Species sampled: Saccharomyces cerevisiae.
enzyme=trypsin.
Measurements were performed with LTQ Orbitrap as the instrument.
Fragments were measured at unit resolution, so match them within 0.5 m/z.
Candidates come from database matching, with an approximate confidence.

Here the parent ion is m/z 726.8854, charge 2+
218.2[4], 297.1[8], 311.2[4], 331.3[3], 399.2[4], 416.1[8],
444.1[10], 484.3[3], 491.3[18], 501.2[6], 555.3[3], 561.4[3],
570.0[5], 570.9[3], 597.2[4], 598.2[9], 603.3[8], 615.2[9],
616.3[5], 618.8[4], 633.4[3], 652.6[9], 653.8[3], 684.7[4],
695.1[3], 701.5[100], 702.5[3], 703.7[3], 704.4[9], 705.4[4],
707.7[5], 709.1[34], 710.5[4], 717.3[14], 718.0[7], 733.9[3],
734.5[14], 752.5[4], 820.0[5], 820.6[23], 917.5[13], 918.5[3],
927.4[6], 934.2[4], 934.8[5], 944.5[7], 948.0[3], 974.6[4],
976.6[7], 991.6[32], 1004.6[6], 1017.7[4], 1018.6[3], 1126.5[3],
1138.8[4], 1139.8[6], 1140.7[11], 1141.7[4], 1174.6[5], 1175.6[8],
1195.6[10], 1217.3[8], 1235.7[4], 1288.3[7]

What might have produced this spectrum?
EQGFGNLPIC[Carbamidomethyl]IAK[Label:13C(6)]
Estimated probability: 99%

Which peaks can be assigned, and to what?
y9+ 991.6
y7+ 820.6
a5+ 491.3
y8-NH3+ 917.5
y11+ 1195.6
b4-H2O+ 444.1
y11++ 598.2
b6-H2O+ 615.2
b3-H2O+ 297.1
b5-H2O+ 501.2
y10++ 570.0
y9-NH3+ 974.6
y10+ 1138.8
y8-NH3+ M+1 918.5
b6+ 633.4

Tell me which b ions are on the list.
b6.